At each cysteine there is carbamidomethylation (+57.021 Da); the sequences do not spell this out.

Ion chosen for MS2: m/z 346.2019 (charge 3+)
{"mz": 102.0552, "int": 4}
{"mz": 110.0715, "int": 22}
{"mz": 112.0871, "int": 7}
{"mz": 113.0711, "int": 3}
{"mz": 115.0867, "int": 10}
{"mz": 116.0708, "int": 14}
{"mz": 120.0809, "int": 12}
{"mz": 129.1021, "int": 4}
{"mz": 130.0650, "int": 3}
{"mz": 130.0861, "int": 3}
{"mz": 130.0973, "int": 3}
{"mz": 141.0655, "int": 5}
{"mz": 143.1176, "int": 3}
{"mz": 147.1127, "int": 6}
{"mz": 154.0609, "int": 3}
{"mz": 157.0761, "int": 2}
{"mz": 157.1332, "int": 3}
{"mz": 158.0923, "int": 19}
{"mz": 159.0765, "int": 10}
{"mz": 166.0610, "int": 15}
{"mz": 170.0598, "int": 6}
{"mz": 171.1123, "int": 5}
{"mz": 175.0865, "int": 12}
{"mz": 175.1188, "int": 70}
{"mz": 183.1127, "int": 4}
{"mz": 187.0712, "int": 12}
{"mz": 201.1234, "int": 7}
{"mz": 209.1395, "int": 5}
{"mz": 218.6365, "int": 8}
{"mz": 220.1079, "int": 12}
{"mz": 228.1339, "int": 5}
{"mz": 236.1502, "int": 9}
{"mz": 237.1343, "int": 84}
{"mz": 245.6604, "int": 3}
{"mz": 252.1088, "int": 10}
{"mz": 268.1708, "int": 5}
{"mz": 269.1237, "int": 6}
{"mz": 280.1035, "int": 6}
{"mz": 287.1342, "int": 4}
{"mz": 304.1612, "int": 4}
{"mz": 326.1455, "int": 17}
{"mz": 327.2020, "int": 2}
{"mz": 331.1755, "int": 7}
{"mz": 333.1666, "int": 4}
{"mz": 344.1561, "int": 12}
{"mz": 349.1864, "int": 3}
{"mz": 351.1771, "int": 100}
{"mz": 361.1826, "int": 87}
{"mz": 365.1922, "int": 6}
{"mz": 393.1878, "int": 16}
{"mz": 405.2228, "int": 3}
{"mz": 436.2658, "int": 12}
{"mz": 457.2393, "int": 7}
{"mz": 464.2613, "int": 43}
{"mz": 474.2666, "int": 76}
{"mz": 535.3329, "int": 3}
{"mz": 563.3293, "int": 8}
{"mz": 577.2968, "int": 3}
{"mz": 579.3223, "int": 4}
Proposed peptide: VHNLVIGER [99%]
Mods: none | Chemical formula: C45H77N15O13 | Theoretical neutral mass: 1035.5825 Da | Precursor mass error: +1.3 ppm | Cleavages seen: 7 of 8 | Source protein: Cell shape-determining protein MreB (mreB, Q31RI7) | Species: Synechococcus elongatus | Observed mass: 1035.584 Da | Order not shown by the fragments: V1-H2
Peak identities: 175.1188 = y1, 304.1612 = y2, 361.1826 = y3, 474.2666 = y4, 237.1343 = b2, 351.1771 = b3, 464.2613 = b4, 563.3293 = b5, 158.0923 = y1-NH3, 287.1342 = y2-NH3, 344.1561 = y3-NH3, 457.2393 = y4-NH3, 333.1666 = b3-H2O, 209.1395 = a2, 436.2658 = a4, 535.3329 = a5, 143.1176 = int(IG-CO), 159.0765 = int(GE-CO), 171.1123 = int(IG), 187.0712 = int(GE), 228.1339 = int(NL), 252.1088 = int(HN), 327.2020 = int(NLV), 365.1922 = int(HNL), 102.0552 = imm(E), 110.0715 = imm(H), 112.0871 = imm(R-NH3)

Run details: Taxon: Synechococcus elongatus PCC 7942 = FACHB-805. The sample: strain: PCC 7942; material: isolated thylakoid membranes; genotype: wild type; medium: BG11; treatment: growth light (40 µmol photons m-2 s-1); time: 14 days. The peptides come from proteins digested with trypsin. Instrument = Q Exactive.